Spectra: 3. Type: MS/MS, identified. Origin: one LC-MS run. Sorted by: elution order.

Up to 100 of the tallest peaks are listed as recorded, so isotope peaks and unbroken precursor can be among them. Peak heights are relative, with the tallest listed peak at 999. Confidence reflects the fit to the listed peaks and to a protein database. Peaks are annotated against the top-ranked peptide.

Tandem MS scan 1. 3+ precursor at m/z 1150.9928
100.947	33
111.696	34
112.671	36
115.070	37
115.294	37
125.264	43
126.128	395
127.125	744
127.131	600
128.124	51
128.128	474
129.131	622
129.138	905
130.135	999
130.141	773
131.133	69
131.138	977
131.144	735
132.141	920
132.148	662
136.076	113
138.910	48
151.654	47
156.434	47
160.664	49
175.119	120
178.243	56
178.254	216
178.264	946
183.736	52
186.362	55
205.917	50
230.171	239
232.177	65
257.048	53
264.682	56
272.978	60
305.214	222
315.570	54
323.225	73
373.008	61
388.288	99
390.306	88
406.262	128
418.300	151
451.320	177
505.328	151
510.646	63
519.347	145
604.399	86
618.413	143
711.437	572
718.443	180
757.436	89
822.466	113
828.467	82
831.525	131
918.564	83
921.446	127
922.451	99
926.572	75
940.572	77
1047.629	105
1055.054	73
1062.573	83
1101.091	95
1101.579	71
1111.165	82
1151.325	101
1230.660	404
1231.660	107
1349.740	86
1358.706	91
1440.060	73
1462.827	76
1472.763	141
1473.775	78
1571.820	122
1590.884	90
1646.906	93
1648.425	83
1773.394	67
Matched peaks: y1 +R at 175.119; y7 at 757.436; y8 +A at 828.467; y10 +SF at 1062.573; y12 +PA at 1230.660; y13 +Q at 1358.706; y14 +N at 1472.763; y15 +V at 1571.820; b1 +(tmtpro)-L at 418.300; b2 +T at 519.347; b3 +V at 618.413; b7 at 1047.629; b12(2+) at 940.572; b15(2+) +VNQ at 1111.165; y2-NH3(2+) at 115.070; a1 at 390.306; tag ion at 305.214; reporter at 126.128; reporter at 127.125; reporter at 127.131; reporter at 128.124; reporter at 128.128; reporter at 129.131; reporter at 129.138; reporter at 130.135; reporter at 130.141; reporter at 131.133; reporter at 131.138; reporter at 131.144; reporter at 132.141; reporter at 132.148; y12 13C at 1231.660; y14 13C at 1473.775
First choice: (tmtpro)-LTVTSLQETGLK(tmtpro)VNQPASFAVQLNGAR (90%)
Modifications: a TMTpro tag on the N-terminus and a TMTpro tag on K12
Calculated monoisotopic mass: 3449.9491 Da
Share of listed intensity explained: 67%
Precursor neutral mass: 3449.957 Da
Order not fixed by the main ion series: T4-Q7, E8-K12, P16-A17, S18-F19, V21-A26

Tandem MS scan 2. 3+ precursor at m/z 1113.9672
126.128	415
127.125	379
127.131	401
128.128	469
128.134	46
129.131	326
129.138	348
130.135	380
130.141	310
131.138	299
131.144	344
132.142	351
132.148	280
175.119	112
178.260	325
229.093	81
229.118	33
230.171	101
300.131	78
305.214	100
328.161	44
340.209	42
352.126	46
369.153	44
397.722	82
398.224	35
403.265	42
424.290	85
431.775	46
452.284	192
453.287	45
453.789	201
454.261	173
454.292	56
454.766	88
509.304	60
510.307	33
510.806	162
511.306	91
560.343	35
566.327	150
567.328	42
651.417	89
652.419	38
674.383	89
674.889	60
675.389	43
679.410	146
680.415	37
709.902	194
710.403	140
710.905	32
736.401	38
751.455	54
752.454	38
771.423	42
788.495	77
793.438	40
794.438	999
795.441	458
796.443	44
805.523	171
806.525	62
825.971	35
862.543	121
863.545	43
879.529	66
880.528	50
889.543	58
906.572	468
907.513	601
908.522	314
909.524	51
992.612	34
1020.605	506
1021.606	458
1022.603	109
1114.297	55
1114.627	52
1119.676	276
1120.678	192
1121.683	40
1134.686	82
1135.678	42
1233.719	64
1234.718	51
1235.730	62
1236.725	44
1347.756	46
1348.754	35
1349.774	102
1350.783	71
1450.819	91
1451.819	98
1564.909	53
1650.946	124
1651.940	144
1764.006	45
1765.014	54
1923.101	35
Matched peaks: y1 +R at 175.119; y4 +PTK(tmtpro) at 805.523; y4(2+) at 403.265; y5 +T at 906.572; y5(2+) at 453.789; y7 +LD at 1134.686; y8 +T at 1235.730; y9 +N at 1349.774; y10 +T at 1450.819; y12 +SL at 1650.946; y12(2+) at 825.971; y13 +I at 1764.006; b1 +(tmtpro)-F at 452.284; b2 +G at 509.304; b3 +G at 566.327; b4 +I at 679.410; b5 +D at 794.438; b7 +IL at 1020.605; b8 +V at 1119.676; b9 +N at 1233.719; b10 +N at 1347.756; y4-NH3 at 788.495; y5-NH3 at 889.543; a1 at 424.290; a4 at 651.417; a7 at 992.612; int NN at 229.093; int ID at 229.118; int NNA at 300.131; int VNN at 328.161; tag ion at 305.214; reporter at 126.128; reporter at 127.125; reporter at 127.131; reporter at 128.128; reporter at 128.134; reporter at 129.131; reporter at 129.138; reporter at 130.135; reporter at 130.141; reporter at 131.138; reporter at 131.144; reporter at 132.142; reporter at 132.148; b1 13C at 453.287; y5(2+) 13C at 454.292; b2 13C at 510.307; b3 13C at 567.328; a4 13C at 652.419; b4 13C at 680.415; b5 13C at 795.441; b5 13C2 at 796.443; y4 13C at 806.525; b7 13C at 1021.606; b7 13C2 at 1022.603; b8 13C at 1120.678; b8 13C2 at 1121.683; b9 13C at 1234.718; y8 13C at 1236.725; b10 13C at 1348.754; y9 13C at 1350.783; y10 13C at 1451.819; y12 13C at 1651.940; y13 13C at 1765.014
First choice: (tmtpro)-FGGIDILVNNASAISLTNTLDTPTK(tmtpro)R (99%)
Modifications: a TMTpro tag on the N-terminus and a TMTpro tag on K25
Calculated monoisotopic mass: 3338.8695 Da
Share of listed intensity explained: 76%
Precursor neutral mass: 3338.880 Da
Order not fixed by the main ion series: A11-A13, S15-L16, L20-D21, P23-K25

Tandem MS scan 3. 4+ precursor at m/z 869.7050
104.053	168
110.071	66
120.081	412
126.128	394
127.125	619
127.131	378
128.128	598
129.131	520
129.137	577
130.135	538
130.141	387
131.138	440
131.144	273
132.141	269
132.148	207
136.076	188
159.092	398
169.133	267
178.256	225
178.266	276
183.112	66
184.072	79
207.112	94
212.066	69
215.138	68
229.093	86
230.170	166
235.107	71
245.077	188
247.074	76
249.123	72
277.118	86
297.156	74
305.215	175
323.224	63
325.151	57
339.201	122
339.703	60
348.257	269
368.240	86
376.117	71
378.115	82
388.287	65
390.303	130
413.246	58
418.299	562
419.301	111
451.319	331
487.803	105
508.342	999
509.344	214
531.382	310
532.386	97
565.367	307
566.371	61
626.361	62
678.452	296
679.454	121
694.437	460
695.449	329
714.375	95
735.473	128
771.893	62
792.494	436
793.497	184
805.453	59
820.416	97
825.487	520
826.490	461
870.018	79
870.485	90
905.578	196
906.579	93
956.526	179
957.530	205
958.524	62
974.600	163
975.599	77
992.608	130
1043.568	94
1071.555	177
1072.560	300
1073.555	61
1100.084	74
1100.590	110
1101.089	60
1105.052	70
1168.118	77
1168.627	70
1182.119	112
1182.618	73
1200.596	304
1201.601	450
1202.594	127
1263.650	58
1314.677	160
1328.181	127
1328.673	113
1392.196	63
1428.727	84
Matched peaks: y1 +K(tmtpro) at 451.319; y2 +G at 508.342; b1 +(tmtpro)-L at 418.299; b2 +F at 565.367; b3 +I at 678.452; b4 +G at 735.473; b5 +G at 792.494; b6 +L at 905.578; b7 +S at 992.608; b17(2+) at 1100.084; y3-NH3(2+) at 339.201; y4-NH3 at 805.453; b7-H2O at 974.600; a1 at 390.303; immonium F at 120.081; immonium Y at 136.076; immonium W at 159.092; tag ion at 305.215; reporter at 126.128; reporter at 127.125; reporter at 127.131; reporter at 128.128; reporter at 129.131; reporter at 129.137; reporter at 130.135; reporter at 130.141; reporter at 131.138; reporter at 131.144; reporter at 132.141; reporter at 132.148; y3-NH3(2+) 13C at 339.703; b1 13C at 419.301; y2 13C at 509.344; b2 13C at 566.371; b3 13C at 679.454; b5 13C at 793.497; b6 13C at 906.579; b7-H2O 13C at 975.599; b17(2+) 13C at 1100.590; b17(2+) 13C2 at 1101.089
First choice: (tmtpro)-LFIGGLSFETTEESLRNYYEQWGK(tmtpro) (99%)
Modifications: a TMTpro tag on the N-terminus and a TMTpro tag on K24
Calculated monoisotopic mass: 3474.7957 Da
Share of listed intensity explained: 57%
Precursor neutral mass: 3474.791 Da
Order not fixed by the main ion series: F8-N17, Y18-W22

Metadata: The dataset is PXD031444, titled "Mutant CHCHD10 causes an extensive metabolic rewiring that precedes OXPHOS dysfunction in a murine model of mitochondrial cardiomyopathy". The sample was prepared from Mus musculus. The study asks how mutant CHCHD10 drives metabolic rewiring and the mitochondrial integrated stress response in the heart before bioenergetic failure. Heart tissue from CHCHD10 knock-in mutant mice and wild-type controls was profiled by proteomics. Recorded for this sample: material: heart. enzyme=trypsin. Instrument used: Orbitrap Fusion Lumos. Fragmentation used: HCD.